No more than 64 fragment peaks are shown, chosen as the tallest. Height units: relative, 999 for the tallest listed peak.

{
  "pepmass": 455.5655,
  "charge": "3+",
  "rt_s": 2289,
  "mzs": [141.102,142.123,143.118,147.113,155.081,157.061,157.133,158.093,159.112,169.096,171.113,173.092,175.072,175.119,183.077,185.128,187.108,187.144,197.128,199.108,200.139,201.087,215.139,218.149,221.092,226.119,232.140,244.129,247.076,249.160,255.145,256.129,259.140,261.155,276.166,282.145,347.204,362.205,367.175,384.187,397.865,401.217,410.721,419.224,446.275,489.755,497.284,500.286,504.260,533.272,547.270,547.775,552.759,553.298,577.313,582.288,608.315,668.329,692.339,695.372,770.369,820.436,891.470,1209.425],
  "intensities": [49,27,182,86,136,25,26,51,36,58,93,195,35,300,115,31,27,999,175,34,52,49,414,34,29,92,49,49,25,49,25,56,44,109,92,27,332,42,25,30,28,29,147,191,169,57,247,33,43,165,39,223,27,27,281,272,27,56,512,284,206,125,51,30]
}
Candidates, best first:
1) EAVSSAKDMVATR (very strong)
PTMs: none; Formula: C55H97N17O21S; Monoisotopic mass: 1363.6766 Da; Share of listed intensity explained: 39%; Bonds covered: 11 of 12; Order not shown by the fragments: E1-A2
What each peak is: 175.119 (y1), 276.166 (y2), 347.204 (y3), 446.275 (y4), 577.313 (y5), 692.339 (y6), 820.436 (y7), 410.721 (y7++), 891.470 (y8), 489.755 (y9++), 533.272 (y10++), 201.087 (b2), 158.093 (y1-NH3), 259.140 (y2-NH3), 183.077 (b2-H2O), 282.145 (b3-H2O), 770.369 (b8-H2O), 173.092 (a2)

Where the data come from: Species sampled: Equus caballus. Digestion of the proteins employed trypsin. Which fragmentation method? HCD.